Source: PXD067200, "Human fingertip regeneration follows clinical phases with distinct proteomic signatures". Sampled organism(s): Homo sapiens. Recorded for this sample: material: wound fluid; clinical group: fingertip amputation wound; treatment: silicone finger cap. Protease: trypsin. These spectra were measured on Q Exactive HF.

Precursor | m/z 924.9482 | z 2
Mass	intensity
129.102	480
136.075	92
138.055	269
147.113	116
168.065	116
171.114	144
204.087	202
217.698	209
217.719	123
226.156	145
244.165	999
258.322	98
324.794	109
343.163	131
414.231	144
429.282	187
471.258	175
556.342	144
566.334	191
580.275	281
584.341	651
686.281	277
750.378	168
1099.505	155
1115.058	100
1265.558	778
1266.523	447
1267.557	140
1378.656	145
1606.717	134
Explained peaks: 147.11 -> y1, 244.17 -> y2, 429.28 -> y4, 580.28 -> y5, 750.38 -> y7, 1265.56 -> y11, 1378.66 -> y12, 171.11 -> b2, 343.16 -> b4, 471.26 -> b5, 584.34 -> b6, 1099.51 -> b10, 129.10 -> y1-18, 226.16 -> y2-18, 566.33 -> b6-18, 556.34 -> a6, 686.28 -> int PEC[+57.0215]EAV
Peptide: AVGDKLPEC[+57.0215]EAVC[+47.9847]GKPK (0.90)
Precursor error: +3.3 ppm | Observed mass: 1847.882 Da